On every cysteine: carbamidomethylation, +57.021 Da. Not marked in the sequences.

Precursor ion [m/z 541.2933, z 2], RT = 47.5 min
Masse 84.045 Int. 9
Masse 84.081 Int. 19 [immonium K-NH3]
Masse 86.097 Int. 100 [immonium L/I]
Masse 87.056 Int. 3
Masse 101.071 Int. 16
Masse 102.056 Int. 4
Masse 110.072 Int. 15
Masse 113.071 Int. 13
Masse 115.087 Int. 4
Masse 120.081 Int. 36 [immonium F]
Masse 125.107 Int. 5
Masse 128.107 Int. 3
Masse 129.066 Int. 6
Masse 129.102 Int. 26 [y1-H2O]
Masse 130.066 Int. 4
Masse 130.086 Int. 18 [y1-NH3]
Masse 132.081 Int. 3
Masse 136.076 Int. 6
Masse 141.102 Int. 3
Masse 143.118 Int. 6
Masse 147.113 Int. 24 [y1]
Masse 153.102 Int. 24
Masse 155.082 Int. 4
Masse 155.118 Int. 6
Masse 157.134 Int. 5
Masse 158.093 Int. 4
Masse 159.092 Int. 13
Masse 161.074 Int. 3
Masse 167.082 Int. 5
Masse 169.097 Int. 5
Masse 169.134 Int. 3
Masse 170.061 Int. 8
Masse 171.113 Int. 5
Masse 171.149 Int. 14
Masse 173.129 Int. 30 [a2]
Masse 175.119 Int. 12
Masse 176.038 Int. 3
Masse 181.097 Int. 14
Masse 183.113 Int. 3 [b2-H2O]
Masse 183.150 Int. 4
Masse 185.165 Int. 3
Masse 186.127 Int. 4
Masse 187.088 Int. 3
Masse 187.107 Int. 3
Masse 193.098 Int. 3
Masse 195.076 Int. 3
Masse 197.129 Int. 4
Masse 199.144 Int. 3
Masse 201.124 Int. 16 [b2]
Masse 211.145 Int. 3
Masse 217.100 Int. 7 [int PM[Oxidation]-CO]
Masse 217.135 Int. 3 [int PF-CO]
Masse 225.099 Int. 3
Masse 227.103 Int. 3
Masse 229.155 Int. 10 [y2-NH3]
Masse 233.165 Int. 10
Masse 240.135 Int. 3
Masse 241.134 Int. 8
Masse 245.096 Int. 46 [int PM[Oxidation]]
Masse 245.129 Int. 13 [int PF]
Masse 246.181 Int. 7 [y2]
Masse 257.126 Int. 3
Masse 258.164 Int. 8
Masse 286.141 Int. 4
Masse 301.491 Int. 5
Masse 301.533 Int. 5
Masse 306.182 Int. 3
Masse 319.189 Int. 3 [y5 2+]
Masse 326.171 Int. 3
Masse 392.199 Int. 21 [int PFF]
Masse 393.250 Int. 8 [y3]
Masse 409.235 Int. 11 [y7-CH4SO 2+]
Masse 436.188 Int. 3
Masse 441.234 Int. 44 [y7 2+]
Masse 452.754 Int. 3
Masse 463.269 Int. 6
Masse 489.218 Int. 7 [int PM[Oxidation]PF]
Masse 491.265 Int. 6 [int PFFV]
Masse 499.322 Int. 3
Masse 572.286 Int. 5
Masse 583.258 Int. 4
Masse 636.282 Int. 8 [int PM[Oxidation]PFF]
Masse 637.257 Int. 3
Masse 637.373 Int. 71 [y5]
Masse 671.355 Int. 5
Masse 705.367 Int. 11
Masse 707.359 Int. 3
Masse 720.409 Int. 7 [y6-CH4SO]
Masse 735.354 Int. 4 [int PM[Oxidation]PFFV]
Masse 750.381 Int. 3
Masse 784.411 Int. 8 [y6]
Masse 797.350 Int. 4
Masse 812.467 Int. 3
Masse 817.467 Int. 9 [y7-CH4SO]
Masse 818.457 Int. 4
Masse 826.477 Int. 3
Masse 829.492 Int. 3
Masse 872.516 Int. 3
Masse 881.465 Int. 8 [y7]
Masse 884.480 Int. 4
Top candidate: LSPM[Oxidation]PFFVK - almost certain
PTMs: oxidation on M4; Chemical formula: C53H80N10O12S; Precursor mass error: +3.9 ppm; Cleavages seen: 6 of 8; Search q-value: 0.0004; Protein's organism: Streptomyces peucetius; Neutral mass: 1080.572 Da; Stretches of unproven order: L1-S2, P5-F6

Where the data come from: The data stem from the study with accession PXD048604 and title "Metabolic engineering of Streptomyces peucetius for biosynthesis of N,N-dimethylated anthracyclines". Organism of origin: Streptomyces peucetius subsp. caesius. The protein sample was treated with trypsin for digestion. Spectra were recorded on Q Exactive HF using HCD fragmentation.